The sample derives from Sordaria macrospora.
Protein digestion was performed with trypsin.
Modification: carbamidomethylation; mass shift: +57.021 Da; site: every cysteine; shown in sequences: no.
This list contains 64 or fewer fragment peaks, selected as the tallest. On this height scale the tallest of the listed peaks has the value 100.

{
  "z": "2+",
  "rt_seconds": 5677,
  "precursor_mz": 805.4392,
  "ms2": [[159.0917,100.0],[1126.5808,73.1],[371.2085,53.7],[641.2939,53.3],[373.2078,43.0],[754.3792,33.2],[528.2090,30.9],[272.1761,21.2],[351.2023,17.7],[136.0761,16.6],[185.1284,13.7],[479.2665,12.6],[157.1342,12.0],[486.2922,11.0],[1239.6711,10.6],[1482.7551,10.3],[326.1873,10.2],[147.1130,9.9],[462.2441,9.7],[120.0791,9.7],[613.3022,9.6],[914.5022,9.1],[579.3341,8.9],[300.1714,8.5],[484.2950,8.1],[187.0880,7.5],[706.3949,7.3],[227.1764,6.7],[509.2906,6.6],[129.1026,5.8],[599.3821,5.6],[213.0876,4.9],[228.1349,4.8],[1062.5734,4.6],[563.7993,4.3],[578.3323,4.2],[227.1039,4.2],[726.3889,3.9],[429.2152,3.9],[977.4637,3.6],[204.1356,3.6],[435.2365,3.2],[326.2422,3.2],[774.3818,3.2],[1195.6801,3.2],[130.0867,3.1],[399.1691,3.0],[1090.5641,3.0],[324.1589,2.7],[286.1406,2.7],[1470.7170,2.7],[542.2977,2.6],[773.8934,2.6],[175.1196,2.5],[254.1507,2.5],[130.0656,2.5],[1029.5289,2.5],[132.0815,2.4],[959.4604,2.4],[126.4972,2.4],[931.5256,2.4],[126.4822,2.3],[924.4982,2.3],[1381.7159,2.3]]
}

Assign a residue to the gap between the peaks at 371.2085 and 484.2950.
The peaks are 113.0865 apart, matching leucine or isoleucine (L/I) with residue mass 113.0841.

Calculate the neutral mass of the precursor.
1608.864 Da, where the mass equals 2 times (m/z − 1.00728).

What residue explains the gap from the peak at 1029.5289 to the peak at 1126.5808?
The spacing comes out at 97.0519. That corresponds to proline (P), residue mass 97.0528.

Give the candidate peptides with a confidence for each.
ALWLPDWEIIPEK
Probability: 99%

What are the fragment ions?
129.10 -> y1-H2O; 130.09 -> y1-NH3; 147.11 -> y1; 157.13 -> a2; 159.09 -> immonium W; 185.13 -> b2; 213.09 -> internal PD; 227.10 -> internal PE; 227.18 -> internal II; 272.18 -> internal LW-CO; 300.17 -> internal LW; 371.21 -> b3; 373.21 -> y3; 399.17 -> internal PDW; 429.22 -> internal WEI; 484.30 -> b4; 486.29 -> y4; 528.21 -> internal PDWE; 542.30 -> internal WEII; 563.80 -> y9 2+; 599.38 -> y5; 641.29 -> internal PDWEI; 754.38 -> internal PDWEII; 914.50 -> y7; 1029.53 -> y8; 1126.58 -> y9; 1239.67 -> y10

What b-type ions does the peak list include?
b2, b3 and b4.